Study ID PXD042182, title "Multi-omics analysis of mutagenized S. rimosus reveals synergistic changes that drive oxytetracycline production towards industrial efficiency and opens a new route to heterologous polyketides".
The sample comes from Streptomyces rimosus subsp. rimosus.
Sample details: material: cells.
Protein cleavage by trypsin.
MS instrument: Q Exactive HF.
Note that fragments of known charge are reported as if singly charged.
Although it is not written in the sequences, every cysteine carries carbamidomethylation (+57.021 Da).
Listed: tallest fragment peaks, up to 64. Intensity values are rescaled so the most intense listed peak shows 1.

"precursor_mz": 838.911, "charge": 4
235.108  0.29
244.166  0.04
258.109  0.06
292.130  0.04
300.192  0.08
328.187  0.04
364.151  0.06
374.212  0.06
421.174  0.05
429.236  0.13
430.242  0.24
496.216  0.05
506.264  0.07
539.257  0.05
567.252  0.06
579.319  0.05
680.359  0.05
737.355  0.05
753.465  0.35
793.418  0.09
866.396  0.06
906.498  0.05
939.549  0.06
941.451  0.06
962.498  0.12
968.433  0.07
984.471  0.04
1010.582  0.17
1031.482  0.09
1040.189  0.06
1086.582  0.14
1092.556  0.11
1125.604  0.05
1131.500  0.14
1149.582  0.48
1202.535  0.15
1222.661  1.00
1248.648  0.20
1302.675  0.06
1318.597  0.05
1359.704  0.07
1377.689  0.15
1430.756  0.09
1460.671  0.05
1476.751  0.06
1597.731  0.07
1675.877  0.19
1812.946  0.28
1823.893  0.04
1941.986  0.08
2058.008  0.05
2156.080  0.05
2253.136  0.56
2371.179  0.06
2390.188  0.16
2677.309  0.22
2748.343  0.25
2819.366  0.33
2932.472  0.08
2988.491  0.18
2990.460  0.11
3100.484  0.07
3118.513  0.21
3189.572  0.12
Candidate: YAEGLAAGTEHPVDEPGLDAHPDAWPLIPGTR (confident, 99%)
Mods: none
Calculated mass: 3351.6160 Da
Explained intensity: 59%
Cleavages seen: 20 of 31
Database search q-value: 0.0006
Protein: DUF2264 domain-containing protein (SRIMR7_22635, A0ABY3Z3V7)
Order taken from the database: G8-E10, V13-D14, P16-D19, P26-I28, P29-R32
Interpreted peaks:
  1222.66 y11
  2253.14 y21
  753.47 y7
  2819.37 y27
  235.11 b2
  1812.95 y17
  2748.34 y26
  430.24 y4
  2677.31 y25
  3118.51 y30
  1010.58 y9
  2390.19 y22
  962.50 y18-18(2+)
  3189.57 y31
  1430.76 y13
  1941.99 y18
  2932.47 y28
  1359.70 y12
  258.11 internal AEG
  1040.19 y30(3+)
  364.15 b3
  939.55 y8
  421.17 b4
  680.36 y12(2+)
  1125.60 y10
  2156.08 y20